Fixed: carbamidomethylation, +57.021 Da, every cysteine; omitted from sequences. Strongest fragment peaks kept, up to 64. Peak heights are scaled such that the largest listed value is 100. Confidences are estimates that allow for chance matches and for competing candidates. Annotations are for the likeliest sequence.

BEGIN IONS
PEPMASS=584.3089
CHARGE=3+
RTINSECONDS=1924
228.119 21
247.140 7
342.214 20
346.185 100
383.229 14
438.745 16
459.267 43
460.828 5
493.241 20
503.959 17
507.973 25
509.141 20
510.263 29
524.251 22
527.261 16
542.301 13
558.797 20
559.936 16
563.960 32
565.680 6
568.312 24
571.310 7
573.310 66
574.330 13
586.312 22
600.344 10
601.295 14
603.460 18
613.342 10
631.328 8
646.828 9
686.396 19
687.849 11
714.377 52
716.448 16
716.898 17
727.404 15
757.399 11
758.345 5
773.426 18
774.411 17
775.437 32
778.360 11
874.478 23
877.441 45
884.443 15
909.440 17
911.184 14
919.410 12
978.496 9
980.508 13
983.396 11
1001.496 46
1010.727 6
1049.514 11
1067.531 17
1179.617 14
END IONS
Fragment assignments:
y3 +GNR: 346.185
y4 +I: 459.267
y5 +N: 573.310
y6 +L: 686.396
y7 +S: 773.426
y8 +T: 874.478
b4: 342.214
b7 +SDG: 601.295
b8 +I: 714.377
b9 +Y: 877.441
b10 +T: 978.496
b13++ +SLN: 646.828
y9-H2O++: 510.263
Leading candidate: KGGVSDGIYTSLNIGNR [0.99]
Elemental formula: C74H123N23O26
Measured neutral mass: 1749.905 Da

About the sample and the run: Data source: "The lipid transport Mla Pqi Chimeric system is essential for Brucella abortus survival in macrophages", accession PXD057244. Origin (species): Brucella abortus. The sample: material: cell lysate; extract: Strep-tag affinity pull-down of MpcA (MagStrep XT beads). Proteins were digested with trypsin. Acquisition instrument: timsTOF Pro.